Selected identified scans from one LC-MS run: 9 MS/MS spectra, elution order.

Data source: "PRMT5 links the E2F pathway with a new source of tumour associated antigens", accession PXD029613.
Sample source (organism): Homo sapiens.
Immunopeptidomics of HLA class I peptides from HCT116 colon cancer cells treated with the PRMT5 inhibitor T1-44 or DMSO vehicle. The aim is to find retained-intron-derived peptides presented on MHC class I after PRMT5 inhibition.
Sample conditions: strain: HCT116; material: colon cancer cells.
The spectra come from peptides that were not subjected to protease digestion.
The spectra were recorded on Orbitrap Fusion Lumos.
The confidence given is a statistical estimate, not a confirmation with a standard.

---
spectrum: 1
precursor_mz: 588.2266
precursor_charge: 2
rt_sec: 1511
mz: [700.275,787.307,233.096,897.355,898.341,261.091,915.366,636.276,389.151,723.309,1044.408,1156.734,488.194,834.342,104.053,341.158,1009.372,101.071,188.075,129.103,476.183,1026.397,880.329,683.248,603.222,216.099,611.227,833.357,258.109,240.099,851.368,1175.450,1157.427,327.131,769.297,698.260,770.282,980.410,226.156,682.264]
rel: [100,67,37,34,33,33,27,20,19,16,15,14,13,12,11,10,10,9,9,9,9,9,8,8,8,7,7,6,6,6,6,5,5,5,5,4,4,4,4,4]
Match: MEQSPDM[Oxidation]HNA (99%)
PTMs: oxidation on M7
Precursor mass error: +0.3 ppm
Ion assignments:
mz,ion
101.071,imm. Q
104.053,imm. M
216.099,internal QS
233.096,a2
240.099,internal EQ-H2O
258.109,internal EQ
261.091,b2
341.158,y3
389.151,b3
476.183,b4
488.194,y4
603.222,y5
611.227,internal PDM[Oxidation]HN
636.276,y6-CH4SO
682.264,y6-H2O
683.248,y6-NH3
700.275,y6
723.309,y7-CH4SO
769.297,y7-H2O
770.282,y7-NH3
787.307,y7
851.368,y8-CH4SO
897.355,y8-H2O
898.341,y8-NH3
915.366,y8
980.410,y9-CH4SO
1026.397,y9-H2O
1044.408,y9
1175.450,p

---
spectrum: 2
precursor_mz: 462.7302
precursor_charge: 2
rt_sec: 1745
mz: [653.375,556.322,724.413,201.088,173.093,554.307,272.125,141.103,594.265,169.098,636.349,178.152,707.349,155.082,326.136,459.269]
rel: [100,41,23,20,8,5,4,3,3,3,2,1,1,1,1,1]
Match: AEHNAALQA (90%)
PTMs: none
Precursor mass error: -0.3 ppm
Species: Homo sapiens
Ion assignments:
mz,ion
173.093,a2
201.088,b2
594.265,b6
707.349,b7

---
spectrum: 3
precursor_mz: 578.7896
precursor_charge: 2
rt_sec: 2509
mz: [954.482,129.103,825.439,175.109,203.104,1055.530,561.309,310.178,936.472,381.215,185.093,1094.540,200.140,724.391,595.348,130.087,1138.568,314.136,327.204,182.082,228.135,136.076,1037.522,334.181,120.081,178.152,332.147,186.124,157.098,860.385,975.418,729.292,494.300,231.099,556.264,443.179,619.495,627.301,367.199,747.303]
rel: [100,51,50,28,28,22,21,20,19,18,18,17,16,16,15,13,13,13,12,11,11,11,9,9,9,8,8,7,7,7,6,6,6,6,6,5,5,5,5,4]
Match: TTETETIAKY (99%)
PTMs: none
Precursor mass error: -1.1 ppm
Species: Homo sapiens
Ion assignments:
mz,ion
136.076,imm. Y
175.109,a2
182.082,y1
185.093,b2-H2O
200.140,internal AK
203.104,b2
231.099,internal TE
310.178,y2
314.136,b3-H2O
332.147,b3
381.215,y3
494.300,y4
595.348,y5
724.391,y6
825.439,y7
936.472,y8-H2O
954.482,y8
1037.522,y9-H2O
1055.530,y9

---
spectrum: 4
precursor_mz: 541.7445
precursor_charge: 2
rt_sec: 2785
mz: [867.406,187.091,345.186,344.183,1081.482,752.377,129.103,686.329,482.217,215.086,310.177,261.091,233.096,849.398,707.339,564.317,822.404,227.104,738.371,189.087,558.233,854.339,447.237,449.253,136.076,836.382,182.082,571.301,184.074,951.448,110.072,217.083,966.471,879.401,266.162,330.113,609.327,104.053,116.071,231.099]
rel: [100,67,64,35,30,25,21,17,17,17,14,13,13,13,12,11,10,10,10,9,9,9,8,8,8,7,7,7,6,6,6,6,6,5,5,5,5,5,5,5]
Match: MEEEPTHLP (90%)
PTMs: none
Precursor mass error: -0.5 ppm
Species: Homo sapiens
Ion assignments:
mz,ion
104.053,imm. M
110.072,imm. H
116.071,y1
233.096,a2
261.091,b2
449.253,y4-H2O
564.317,y5
822.404,y7
854.339,b7
951.448,y8

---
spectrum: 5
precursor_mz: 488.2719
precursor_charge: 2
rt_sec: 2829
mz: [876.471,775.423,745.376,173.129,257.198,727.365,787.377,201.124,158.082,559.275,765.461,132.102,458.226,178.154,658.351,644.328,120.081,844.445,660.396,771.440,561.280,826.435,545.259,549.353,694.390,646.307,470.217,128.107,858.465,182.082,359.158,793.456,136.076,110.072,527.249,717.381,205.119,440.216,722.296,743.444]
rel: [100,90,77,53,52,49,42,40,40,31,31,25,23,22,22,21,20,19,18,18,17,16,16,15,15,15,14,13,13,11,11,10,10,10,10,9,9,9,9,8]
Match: VTDDKVSVL (99%)
PTMs: none
Precursor mass error: +0.8 ppm
Species: Homo sapiens
Ion assignments:
mz,ion
132.102,y1
173.129,a2
201.124,b2
359.158,internal DDK
458.226,internal DDKV
559.275,b5
660.396,y6
717.381,a7
727.365,b7-H2O
745.376,b7
775.423,y7
826.435,b8-H2O
844.445,b8
858.465,y8-H2O
876.471,y8

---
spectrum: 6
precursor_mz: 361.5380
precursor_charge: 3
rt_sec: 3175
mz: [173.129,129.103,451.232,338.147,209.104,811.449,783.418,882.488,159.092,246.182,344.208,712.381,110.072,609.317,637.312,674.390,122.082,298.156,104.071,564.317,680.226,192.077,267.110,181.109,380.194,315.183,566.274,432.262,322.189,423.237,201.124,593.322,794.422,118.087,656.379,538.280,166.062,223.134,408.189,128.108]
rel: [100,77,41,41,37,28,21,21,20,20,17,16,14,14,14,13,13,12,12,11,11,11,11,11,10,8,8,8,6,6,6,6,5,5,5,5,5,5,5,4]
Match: SLAHELWKV (99%)
PTMs: none
Precursor mass error: +0.1 ppm
Species: Homo sapiens
Ion assignments:
mz,ion
110.072,imm. H
118.087,y1
159.092,imm. W
173.129,a2
201.124,b2
246.182,y2
322.189,internal LAH
338.147,internal AHE
380.194,internal HEL
432.262,y3
451.232,internal LAHE
566.274,internal HELW
656.379,y5-H2O
674.390,y5
794.422,y6-NH3
811.449,y6
882.488,y7

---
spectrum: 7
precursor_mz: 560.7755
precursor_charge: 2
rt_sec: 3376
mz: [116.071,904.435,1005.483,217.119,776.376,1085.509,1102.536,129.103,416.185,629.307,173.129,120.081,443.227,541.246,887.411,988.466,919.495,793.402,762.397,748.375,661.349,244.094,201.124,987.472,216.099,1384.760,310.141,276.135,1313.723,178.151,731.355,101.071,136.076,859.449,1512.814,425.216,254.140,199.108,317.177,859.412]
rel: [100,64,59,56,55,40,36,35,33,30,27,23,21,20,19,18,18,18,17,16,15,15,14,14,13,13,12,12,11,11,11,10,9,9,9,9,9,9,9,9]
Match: NEKAWFQTP (99%)
PTMs: none
Precursor mass error: +1.4 ppm
Ion assignments:
mz,ion
101.071,imm. Q
116.071,y1
120.081,imm. F
199.108,y2-H2O
216.099,a2
217.119,y2
244.094,b2
276.135,internal FQ
425.216,b4-H2O
443.227,b4
629.307,b5
731.355,y6-H2O
776.376,b6
859.449,y7-H2O
887.411,b7-NH3
904.435,b7
987.472,b8-H2O
1005.483,b8

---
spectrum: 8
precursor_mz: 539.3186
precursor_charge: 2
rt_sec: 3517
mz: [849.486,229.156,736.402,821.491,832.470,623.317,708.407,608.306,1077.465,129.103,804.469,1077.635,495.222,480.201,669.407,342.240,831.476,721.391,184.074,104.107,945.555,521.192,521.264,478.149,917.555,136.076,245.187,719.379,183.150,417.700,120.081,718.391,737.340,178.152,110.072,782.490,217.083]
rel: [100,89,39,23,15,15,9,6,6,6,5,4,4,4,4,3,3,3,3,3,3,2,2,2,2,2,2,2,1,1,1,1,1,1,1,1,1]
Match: KLDEHIIPL (90%)
PTMs: none
Precursor mass error: -0.3 ppm
Species: Homo sapiens
Ion assignments:
mz,ion
110.072,imm. H
229.156,y2
342.240,y3
495.222,internal LDEH
623.317,b5
708.407,a6
718.391,b6-H2O
719.379,b6-NH3
736.402,b6
821.491,a7
831.476,b7-H2O
849.486,b7
1077.635,p

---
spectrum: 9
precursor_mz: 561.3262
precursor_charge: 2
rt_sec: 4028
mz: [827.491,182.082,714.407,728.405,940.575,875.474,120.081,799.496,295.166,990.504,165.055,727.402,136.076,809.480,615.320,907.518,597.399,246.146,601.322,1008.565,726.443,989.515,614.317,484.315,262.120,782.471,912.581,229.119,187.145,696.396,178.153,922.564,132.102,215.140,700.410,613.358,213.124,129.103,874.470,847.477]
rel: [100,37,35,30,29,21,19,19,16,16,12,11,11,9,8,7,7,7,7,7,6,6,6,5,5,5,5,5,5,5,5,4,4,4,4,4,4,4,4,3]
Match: LTEKELLLY (99%)
PTMs: none
Precursor mass error: -0.1 ppm
Species: Homo sapiens
Ion assignments:
mz,ion
136.076,imm. Y
182.082,y1
187.145,a2
215.140,b2
295.166,y2
484.315,internal KELL
601.322,b5
696.396,b6-H2O
714.407,b6
799.496,a7
809.480,b7-H2O
827.491,b7
907.518,y7
912.581,a8
922.564,b8-H2O
940.575,b8
1008.565,y8